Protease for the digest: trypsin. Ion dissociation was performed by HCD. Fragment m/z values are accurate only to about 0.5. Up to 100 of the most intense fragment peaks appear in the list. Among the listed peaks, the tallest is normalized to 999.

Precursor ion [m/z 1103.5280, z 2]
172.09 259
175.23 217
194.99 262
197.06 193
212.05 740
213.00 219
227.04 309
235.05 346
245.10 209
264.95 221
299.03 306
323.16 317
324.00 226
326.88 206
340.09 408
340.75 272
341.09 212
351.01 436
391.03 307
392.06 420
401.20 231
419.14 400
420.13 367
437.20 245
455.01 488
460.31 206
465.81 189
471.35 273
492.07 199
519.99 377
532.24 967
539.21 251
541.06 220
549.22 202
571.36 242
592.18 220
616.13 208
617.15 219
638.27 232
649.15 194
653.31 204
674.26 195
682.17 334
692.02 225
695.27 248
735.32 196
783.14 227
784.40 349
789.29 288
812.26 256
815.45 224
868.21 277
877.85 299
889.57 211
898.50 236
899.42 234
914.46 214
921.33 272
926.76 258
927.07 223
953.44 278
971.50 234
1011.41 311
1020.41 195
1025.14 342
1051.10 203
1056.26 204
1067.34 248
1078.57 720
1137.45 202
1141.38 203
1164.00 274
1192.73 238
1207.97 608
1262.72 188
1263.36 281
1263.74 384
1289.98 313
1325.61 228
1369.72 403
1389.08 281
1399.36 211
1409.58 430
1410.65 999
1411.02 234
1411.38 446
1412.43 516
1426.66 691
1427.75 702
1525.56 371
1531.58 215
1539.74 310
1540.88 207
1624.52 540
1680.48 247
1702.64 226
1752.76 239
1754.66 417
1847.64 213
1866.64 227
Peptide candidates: {"NPELQVDFGTGTGEGGDIPFR": "85%", "anything else": "15%"}
Modifications: none
Chemical formula: C96H144N26O34
Mass error: +3.5 ppm
Cleavages seen: 9 of 20
Measured neutral mass: 2205.041 Da
Residues whose order the peaks leave open: N1-P2, E3-L4, G9-D17, P19-F20
Peak labels:
175.23  y(1)
194.99  b(2)-17
212.05  b(2)
323.16  b(3)-18
401.20  y(3)-18
419.14  y(3)
437.20  b(4)-17
532.24  y(4)
653.31  a(6)
1141.38  b(11)-17
1263.74  y(13)
1410.65  y(14)
1525.56  y(15)
1624.52  y(16)
1752.76  y(17)
1866.64  b(19)-18